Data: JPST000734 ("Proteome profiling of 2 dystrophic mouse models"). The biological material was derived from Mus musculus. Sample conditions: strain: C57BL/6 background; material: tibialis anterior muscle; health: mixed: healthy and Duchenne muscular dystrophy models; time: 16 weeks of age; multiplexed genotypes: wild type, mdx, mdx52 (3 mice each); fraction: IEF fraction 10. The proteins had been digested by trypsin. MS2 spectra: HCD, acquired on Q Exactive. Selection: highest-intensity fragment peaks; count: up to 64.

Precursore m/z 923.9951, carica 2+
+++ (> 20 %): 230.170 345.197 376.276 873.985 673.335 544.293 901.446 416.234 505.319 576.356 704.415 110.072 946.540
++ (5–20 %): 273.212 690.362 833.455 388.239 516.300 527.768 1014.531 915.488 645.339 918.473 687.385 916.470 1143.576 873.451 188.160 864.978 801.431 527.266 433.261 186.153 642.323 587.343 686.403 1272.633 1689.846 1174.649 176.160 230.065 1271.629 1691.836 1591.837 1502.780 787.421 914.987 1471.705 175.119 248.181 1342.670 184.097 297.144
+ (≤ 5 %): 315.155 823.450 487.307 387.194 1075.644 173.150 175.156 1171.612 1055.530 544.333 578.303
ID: (tmt)-DAQEK(succ)LEQAEK(tmt) 90%
Mods: a TMT 6/10/11-plex tag on the N-terminus, succinylation on K5 and a TMT 6/10/11-plex tag on K11; Molecular formula: C73[13C]8H133N17[15N]2O29; Precursor error: +1.7 ppm; Cleavages seen: 10 of 10; From protein: Tropomyosin beta chain (Tpm2, P58774); Residues: 66-76; Species: Mus musculus; Neutral mass: 1845.976 Da
Peak annotations:
* 230.17 = intact tag
* 345.20 = b1
* 376.28 = y1
* 388.24 = a2
* 416.23 = b2
* 487.31 = y2-H2O
* 505.32 = y2
* 516.30 = a3
* 527.27 = b3-NH3
* 544.29 = b3
* 576.36 = y3
* 645.34 = a4
* 673.34 = b4
* 686.40 = y4-H2O
* 687.39 = y4-NH3
* 704.42 = y4
* 833.46 = y5
* 873.45 = a5
* 901.45 = b5
* 914.99 = prec-H2O^2+
* 915.49 = prec-NH3^2+
* 946.54 = y6
* 1014.53 = b6
* 1143.58 = b7
* 1174.65 = y7
* 1271.63 = b8
* 1272.63 = b8 13C
* 1342.67 = b9
* 1471.71 = b10
* 1502.78 = y10